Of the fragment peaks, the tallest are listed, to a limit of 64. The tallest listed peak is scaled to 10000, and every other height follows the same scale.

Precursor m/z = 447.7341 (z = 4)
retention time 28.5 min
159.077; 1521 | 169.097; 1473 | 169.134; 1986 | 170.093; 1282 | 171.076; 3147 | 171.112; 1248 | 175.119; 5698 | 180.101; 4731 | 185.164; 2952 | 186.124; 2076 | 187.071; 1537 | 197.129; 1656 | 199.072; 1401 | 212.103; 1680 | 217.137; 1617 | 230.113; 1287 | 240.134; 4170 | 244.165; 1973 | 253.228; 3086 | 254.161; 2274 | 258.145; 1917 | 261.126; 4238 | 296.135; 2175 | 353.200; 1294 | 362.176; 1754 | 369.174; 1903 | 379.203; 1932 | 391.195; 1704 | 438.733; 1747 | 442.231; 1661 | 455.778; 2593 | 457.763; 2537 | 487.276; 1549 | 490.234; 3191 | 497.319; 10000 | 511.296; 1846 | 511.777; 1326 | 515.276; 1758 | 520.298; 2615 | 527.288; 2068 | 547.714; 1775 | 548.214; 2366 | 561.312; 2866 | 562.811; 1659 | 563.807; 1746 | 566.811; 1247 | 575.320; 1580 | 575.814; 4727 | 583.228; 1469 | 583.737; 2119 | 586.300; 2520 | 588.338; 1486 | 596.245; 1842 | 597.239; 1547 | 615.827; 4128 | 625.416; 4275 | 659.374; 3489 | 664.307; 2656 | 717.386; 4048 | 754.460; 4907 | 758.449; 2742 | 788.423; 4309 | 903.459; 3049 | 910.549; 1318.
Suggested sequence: IM[+15.9949]TQMQEGVEKPRPK 0.98
Modifications: oxidation on M2
Formula: C75H130N22O24S2
Theoretical neutral mass: 1786.9070 Da
Error: +0.2 ppm
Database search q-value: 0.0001
Taxon: Cupriavidus metallidurans
Neutral mass: 1786.907 Da
Order not fixed by the main ion series: I1-M2, M5-Q6, G8-V9, P12-R13, P14-K15
Peak identities: 197.129 b2-64, 244.165 y2, 261.126 b2, 362.176 b3, 455.778 y8^2, 490.234 b4, 497.319 y4, 511.296 y9-18^2, 520.298 y9^2, 575.320 y10-18^2, 575.814 y10-17^2, 625.416 y5, 754.460 y6, 910.549 y8

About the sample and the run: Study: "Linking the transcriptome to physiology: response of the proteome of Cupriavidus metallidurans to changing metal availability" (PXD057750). The sample was obtained from Cupriavidus metallidurans CH34. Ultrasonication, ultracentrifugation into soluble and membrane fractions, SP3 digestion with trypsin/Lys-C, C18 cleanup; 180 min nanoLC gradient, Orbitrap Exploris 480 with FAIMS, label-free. Recorded for this sample: medium: Tris-buffered mineral salt medium with sodium gluconate. Enzyme: trypsin. Instrument: Orbitrap Exploris 480; fragmentation: HCD.